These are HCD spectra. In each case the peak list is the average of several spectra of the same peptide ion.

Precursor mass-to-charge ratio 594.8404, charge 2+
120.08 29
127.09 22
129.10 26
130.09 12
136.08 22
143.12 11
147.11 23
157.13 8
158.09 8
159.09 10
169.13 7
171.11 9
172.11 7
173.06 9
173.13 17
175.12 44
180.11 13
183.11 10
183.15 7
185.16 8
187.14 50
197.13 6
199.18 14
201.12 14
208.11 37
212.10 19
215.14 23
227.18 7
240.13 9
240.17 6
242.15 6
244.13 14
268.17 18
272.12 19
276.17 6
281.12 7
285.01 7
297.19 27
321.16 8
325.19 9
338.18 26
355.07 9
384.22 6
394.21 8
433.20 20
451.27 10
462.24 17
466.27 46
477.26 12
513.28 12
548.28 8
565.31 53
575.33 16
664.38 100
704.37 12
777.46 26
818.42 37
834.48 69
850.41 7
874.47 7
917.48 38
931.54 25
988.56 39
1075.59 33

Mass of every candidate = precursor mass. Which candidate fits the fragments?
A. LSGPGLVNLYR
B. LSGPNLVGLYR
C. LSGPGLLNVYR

A: LSGPGLVNLYR. In terms of matched b and y ions, the counts are 12 for A, 9 for B and 10 for C.

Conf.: almost certain
Assignments: 664.38: y5; 834.48: y7; 565.31: y4; 466.27: y8²⁺; 175.12: y1; 988.56: y9; 1075.59: y10; 777.46: y6; 338.18: y2; 931.54: y8; 136.08: imm. Y; 212.10: internal GPG; 268.17: internal PGL; 173.13: a2; 201.12: b2; 143.12: internal GL-CO; 451.27: y3; 183.11: b2-H2O; 171.11: internal GL; 240.13: b3-H2O; 325.19: internal GPGL; 394.21: b5-H2O; 321.16: y2-NH3; 158.09: y1-NH3; 548.28: y4-NH3; 384.22: internal GLVN